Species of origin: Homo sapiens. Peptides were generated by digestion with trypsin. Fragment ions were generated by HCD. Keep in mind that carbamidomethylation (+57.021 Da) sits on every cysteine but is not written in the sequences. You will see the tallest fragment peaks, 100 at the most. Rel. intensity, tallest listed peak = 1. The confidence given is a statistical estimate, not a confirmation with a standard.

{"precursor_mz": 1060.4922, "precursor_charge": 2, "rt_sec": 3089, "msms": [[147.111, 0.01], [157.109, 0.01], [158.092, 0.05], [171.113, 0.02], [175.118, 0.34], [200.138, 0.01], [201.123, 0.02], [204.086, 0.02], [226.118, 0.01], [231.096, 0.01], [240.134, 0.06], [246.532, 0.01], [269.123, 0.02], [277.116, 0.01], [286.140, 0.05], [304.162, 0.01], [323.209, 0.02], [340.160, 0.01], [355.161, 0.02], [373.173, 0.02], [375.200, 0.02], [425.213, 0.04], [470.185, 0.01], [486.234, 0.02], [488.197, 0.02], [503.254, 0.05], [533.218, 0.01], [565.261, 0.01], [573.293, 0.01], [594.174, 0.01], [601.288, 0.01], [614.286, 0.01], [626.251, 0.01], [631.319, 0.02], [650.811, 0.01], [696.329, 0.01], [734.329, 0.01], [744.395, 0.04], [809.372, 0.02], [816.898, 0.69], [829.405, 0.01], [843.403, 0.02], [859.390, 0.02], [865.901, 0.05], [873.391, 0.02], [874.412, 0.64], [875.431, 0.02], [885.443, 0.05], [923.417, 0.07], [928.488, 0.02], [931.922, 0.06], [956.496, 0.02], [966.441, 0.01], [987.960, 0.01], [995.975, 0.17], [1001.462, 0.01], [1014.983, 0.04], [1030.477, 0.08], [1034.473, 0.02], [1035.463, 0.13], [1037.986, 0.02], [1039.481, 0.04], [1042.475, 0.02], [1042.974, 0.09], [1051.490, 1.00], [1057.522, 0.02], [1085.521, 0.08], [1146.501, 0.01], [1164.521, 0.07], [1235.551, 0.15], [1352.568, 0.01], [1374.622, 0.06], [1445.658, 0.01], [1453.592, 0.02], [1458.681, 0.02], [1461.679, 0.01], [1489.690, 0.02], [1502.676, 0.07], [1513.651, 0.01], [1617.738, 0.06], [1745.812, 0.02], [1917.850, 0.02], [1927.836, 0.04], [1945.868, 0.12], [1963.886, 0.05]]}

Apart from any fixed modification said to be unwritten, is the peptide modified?
No modification to report.

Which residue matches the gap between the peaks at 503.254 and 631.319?
Delta = 128.065; match: glutamine (Q) (residue mass 128.059).

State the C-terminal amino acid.
It is arginine (R).

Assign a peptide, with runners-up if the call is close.
EKDDIQRAECMLQQAER
Conf.: 0.99

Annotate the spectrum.
y1-H2O = 157.109 | y1-NH3 = 158.092 | y1 = 175.118 | b2-H2O = 240.134 | y2 = 304.162 | b3-H2O = 355.161 | b3 = 373.173 | y3 = 375.200 | b4-H2O = 470.185 | y4-NH3 = 486.234 | b4 = 488.197 | y4 = 503.254 | int CMLQ = 533.218 | b5 = 601.288 | y5-NH3 = 614.286 | y5 = 631.319 | y11(2+) = 696.329 | y6 = 744.395 | b13(2+) = 809.372 | y13(2+) = 816.898 | y14-NH3(2+) = 865.901 | b14(2+) = 873.391 | y14(2+) = 874.412 | y7 = 875.431 | b7 = 885.443 | y15-NH3(2+) = 923.417 | a8 = 928.488 | y15(2+) = 931.922 | b8 = 956.496 | y16(2+) = 995.975 | y8 = 1035.463 | parent-H2O(2+) = 1051.490 | a9 = 1057.522 | b9 = 1085.521 | y9-H2O = 1146.501 | y9 = 1164.521 | y10 = 1235.551 | y11-NH3 = 1374.622 | a12 = 1461.679 | b12 = 1489.690 | y12-NH3 = 1502.676 | b13 = 1617.738 | b14 = 1745.812 | b16-H2O = 1927.836 | b16 = 1945.868